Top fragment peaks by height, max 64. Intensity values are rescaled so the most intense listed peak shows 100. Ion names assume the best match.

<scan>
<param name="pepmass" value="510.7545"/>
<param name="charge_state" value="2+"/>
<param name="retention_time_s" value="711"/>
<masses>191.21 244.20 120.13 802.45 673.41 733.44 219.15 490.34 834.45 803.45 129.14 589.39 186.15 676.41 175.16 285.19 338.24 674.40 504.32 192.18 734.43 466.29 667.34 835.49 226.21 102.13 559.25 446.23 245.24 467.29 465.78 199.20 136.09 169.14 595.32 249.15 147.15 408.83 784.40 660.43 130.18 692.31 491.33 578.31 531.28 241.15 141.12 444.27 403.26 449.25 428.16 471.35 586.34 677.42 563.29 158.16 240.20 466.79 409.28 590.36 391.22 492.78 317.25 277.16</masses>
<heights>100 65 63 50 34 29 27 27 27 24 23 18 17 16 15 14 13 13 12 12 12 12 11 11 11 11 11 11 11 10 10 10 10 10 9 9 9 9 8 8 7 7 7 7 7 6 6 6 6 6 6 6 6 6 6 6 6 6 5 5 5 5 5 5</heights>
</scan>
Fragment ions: 147.15 (y1 +K), 244.20 (y2 +P), 471.35 (y4 +NI), 586.34 (y5 +D), 673.41 (y6 +S), 802.45 (y7 +E), 219.15 (b2 +AF), 129.14 (y1-H2O), 226.21 (y2-H2O), 784.40 (y7-H2O), 191.21 (a2), 120.13 (immonium F), 674.40 (y6 isotope), 803.45 (y7 isotope)
Likeliest peptide: AFESDNIPK
Estimated confidence: 0.99
Formula: C45H69N11O16 | Mass error: +2.0 ppm | Bonds covered: 6 of 8 | Species: Nitrosopumilus maritimus | Order not fixed by the main ion series: A1-F2, N6-I7

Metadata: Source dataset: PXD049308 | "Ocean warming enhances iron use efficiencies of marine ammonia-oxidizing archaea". Organism(s): Nitrosopumilus maritimus SCM1. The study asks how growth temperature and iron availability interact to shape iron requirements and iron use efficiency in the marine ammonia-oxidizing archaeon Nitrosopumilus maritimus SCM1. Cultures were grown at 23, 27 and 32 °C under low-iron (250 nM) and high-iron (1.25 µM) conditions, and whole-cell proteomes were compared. Sample conditions: strain: SCM1; material: whole cells; medium: trace metal clean medium with 1 mM ammonia. Proteins were digested with trypsin. The instrument in this experiment was Orbitrap Fusion. Expect fragment mass errors of up to 0.5 m/z.